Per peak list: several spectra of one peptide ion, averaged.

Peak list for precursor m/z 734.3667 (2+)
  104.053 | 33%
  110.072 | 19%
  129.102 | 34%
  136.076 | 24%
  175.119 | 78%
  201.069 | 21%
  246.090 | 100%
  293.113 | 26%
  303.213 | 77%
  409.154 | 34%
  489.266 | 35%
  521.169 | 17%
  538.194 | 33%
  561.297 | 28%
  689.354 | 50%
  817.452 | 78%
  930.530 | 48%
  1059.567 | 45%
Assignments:
- y1, 175.12
- y2, 303.21
- y4, 561.30
- y5, 689.35
- y6, 817.45
- y7, 930.53
- y8, 1059.57
- b2, 246.09
- b3, 409.15
- b4, 538.19
- b4-NH3, 521.17
- int YE, 293.11
- M immonium, 104.05
- Y immonium, 136.08
Putative peptide: MNYEIKQEEKR - very high, 99%
Modified residues: none
Monoisotopic mass: 1466.7188 Da
Intensity explained: 86%
Protein: DNA gyrase inhibitor (sbmC, P33012)
Taxon: Escherichia coli

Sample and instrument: In terms of species, the sample is from Escherichia coli. Tandem mass spectra were obtained by HCD.